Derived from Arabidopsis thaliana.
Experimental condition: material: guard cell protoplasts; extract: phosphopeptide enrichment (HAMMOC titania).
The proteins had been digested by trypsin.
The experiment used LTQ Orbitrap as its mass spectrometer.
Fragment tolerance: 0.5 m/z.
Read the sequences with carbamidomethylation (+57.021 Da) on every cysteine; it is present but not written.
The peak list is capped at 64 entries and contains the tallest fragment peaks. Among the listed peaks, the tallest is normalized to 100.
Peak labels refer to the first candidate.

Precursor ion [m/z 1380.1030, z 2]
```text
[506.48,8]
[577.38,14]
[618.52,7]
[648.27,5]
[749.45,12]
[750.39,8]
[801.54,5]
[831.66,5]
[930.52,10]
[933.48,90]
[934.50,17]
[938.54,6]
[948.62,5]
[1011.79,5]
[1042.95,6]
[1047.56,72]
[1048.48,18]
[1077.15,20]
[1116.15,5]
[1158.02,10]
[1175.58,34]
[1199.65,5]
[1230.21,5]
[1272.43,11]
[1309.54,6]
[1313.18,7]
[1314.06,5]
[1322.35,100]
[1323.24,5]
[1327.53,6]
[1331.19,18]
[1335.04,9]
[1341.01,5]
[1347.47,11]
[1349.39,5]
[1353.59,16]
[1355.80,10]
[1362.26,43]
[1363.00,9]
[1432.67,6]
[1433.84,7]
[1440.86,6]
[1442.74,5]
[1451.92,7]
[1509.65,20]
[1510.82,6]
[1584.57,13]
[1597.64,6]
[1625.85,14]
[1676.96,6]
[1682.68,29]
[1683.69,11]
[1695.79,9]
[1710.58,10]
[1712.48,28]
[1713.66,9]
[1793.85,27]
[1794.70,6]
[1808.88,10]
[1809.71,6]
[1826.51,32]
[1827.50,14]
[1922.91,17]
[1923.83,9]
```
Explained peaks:
933.48: y9
1047.56: y10
1175.58: y11
1826.51: b17
1682.68: y16
1793.85: y17-H2O
1048.48: y10 isotope
1331.19: precursor-H3PO4++
1922.91: y18-H2O
934.50: y9 isotope
1353.59: y13-H2O
1625.85: y15
1827.50: b17 isotope
577.38: y5 or a6
1584.57: b15 or y16-H3PO4
749.45: y7
1683.69: y16 isotope
930.52: b9-H2O
1808.88: b17-H2O
1695.79: b16-NH3
506.48: y4
1440.86: y14-H3PO4
1230.21: y24-H3PO4++
648.27: y6
948.62: b9
801.54: b8-H2O
Call: SDAALFTLEEGSS(ph)PVQNPSTAAEDSR, 85%; or SDAALFTLEEGS(ph)SPVQNPSTAAEDSR, 15%
The site of the modification is ambiguous.
PTMs: phosphorylation on S13
Formula: C111H176N31O49P
Theoretical neutral mass: 2758.1971 Da
Precursor error: -2.0 ppm
Share of listed intensity explained: 54%
Cleavages seen: 9 of 25
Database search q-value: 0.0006
Observed mass: 2758.191 Da
Order not fixed by the main ion series: S1-E9, S12-V15, P18-S19, E23-R26